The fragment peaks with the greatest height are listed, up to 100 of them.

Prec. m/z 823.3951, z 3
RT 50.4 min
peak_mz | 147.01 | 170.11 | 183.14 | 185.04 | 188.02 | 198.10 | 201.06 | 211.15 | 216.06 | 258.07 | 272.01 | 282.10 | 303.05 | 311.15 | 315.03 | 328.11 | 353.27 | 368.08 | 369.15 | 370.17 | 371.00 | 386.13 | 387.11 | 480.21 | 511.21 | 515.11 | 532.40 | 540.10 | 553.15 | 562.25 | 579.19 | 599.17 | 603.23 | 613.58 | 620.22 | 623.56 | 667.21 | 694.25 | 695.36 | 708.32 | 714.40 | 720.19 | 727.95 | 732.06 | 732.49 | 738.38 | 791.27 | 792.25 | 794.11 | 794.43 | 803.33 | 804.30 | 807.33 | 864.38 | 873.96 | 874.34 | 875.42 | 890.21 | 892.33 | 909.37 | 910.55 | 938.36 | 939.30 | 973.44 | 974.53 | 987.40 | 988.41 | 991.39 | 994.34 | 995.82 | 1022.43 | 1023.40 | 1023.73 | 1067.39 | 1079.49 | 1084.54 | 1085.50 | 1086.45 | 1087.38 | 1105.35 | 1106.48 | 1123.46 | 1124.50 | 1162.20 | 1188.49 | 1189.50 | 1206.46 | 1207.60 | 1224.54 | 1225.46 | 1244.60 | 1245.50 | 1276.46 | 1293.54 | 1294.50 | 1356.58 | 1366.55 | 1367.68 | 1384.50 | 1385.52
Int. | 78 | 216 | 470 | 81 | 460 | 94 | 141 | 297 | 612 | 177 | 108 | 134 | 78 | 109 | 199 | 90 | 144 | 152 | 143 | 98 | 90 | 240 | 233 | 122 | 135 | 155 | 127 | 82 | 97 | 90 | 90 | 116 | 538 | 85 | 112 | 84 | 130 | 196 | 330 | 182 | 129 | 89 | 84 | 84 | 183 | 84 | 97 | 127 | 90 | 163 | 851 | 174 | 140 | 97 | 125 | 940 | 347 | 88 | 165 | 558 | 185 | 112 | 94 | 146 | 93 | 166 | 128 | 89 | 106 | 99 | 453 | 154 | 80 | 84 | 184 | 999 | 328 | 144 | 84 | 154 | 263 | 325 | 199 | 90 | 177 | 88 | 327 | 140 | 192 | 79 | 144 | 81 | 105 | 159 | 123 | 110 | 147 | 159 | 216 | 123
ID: [Carbamidomethyl]-SAVAGDHVDLTTC[Carbamidomethyl]PLAAEAQQEK (tentative)
Observed mass: 2467.163 Da
Annotated peaks:
147.01	y1
188.02	a2
216.06	b2
258.07	y2-H2O
315.03	b3
386.13	b4
562.25	b11++
603.23	y5
667.21	a7
695.36	b7 or y19+++
803.33	y7
804.30	y7 isotope
874.34	y8
875.42	y8 isotope
909.37	b9
910.55	b9 isotope
987.40	y9
988.41	y9 isotope
1022.43	b10
1023.40	b10 isotope
1084.54	y10
1085.50	y10 isotope
1123.46	b11
1124.50	b11 isotope
1224.54	b12
1225.46	b12 isotope
1244.60	y11
1245.50	y11 isotope
1366.55	b13-H2O
1384.50	b13
1385.52	b13 isotope

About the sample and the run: Proteins were digested with trypsin. Spectra were acquired by HCD fragmentation. Expect fragment mass errors of up to 0.5 m/z.